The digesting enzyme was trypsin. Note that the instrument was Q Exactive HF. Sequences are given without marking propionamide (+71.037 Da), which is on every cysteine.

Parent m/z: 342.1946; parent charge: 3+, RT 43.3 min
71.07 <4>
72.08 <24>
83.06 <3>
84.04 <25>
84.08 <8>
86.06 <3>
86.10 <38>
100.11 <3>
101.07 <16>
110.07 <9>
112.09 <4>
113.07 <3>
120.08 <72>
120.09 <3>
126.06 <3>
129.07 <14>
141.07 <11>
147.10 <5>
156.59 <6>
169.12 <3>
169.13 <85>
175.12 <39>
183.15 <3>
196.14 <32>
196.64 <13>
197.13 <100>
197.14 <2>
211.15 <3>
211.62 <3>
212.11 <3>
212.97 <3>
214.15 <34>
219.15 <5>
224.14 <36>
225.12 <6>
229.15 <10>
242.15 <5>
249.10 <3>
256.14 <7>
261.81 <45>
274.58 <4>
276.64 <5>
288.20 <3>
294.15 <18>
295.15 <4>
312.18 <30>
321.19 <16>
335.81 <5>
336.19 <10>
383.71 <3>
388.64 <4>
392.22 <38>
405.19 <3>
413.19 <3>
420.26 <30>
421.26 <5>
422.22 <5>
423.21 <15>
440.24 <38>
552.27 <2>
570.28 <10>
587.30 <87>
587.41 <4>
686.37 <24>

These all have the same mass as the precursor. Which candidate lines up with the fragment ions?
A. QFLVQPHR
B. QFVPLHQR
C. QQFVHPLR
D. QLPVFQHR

It's D: QLPVFQHR.

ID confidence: 99%
Marked peaks:
| m/z | ion |
|---|---|
| 197.13 | PV internal |
| 587.30 | y4 |
| 169.13 | PV-CO internal |
| 120.08 | imm. F |
| 261.81 | y6+++ |
| 175.12 | y1 |
| 86.10 | imm. L/I |
| 392.22 | y6++ |
| 440.24 | y3 |
| 224.14 | b2-H2O |
| 214.15 | a2 |
| 312.18 | y2 |
| 420.26 | b4-H2O |
| 84.04 | imm. Q-NH3 |
| 72.08 | imm. V |
| 686.37 | y5 |
| 294.15 | y4++ |
| 321.19 | b3-H2O |
| 101.07 | a1 |
| 423.21 | y3-NH3 |
| 336.19 | precursor-H2O+++ |
| 570.28 | y4-NH3 |
| 110.07 | imm. H |
| 225.12 | b2-NH3 |
| 156.59 | y2++ |
| 242.15 | b2 |
| 422.22 | y3-H2O |
| 295.15 | y2-NH3 |
| 112.09 | imm. R-NH3 |
| 212.11 | y3-NH3++ |
| 211.15 | LP internal |
| 383.71 | y6-NH3++ |
| 183.15 | LP-CO internal |